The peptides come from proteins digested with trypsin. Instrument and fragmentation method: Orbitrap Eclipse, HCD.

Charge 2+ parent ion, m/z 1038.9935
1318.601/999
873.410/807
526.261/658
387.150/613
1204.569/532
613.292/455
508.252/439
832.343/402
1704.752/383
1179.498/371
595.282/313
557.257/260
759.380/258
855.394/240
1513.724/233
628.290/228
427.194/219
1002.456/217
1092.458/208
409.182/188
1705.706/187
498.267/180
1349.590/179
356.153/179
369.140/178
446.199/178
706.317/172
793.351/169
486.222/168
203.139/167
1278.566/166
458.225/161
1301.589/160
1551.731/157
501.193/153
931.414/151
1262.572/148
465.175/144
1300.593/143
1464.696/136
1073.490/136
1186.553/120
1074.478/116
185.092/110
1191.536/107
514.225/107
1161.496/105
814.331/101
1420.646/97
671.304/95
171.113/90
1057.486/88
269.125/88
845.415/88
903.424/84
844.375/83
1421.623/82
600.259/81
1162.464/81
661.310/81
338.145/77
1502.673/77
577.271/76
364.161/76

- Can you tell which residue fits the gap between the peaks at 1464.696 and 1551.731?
  The step is 87.035; serine (S) has residue mass 87.032 and matches it.

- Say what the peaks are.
  171.113 is AV internal | 185.092 is SP internal | 203.139 is y2 | 269.125 is b4 | 338.145 is b5-H2O | 356.153 is b5 | 387.150 is PSSD internal | 409.182 is b6-H2O | 427.194 is b6 | 446.199 is PSFN internal | 486.222 is PSSDV internal | 498.267 is a7 | 508.252 is b7-H2O | 526.261 is b7 | 557.257 is PSSDVA internal | 595.282 is b8-H2O | 613.292 is b8 | 706.317 is PYPSFN internal | 759.380 is y8 | 845.415 is a10 | 855.394 is b10-H2O | 873.410 is b10 | 1057.486 is b12 | 1186.553 is b13-H2O | 1204.569 is b13 | 1300.593 is b14-H2O | 1301.589 is b14-NH3 | 1318.601 is b14 | 1464.696 is y14 | 1502.673 is b16 | 1551.731 is y15 | 1704.752 is b18

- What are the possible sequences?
  GGPGSAVSPYPSFNPSSDVAAL, firm, 99%

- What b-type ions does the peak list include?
  b4, b5, b6, b7, b8, b10, b12, b13, b14, b16 and b18.

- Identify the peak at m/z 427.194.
  m/z 427.194 is assigned as b6, that is, the first 6 residues (GGPGSA), charge 1+.

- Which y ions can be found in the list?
  y2, y8, y14 and y15.

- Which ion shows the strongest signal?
  It is b14 at m/z 1318.601: the first 14 residues (GGPGSAVSPYPSFN), charge 1+.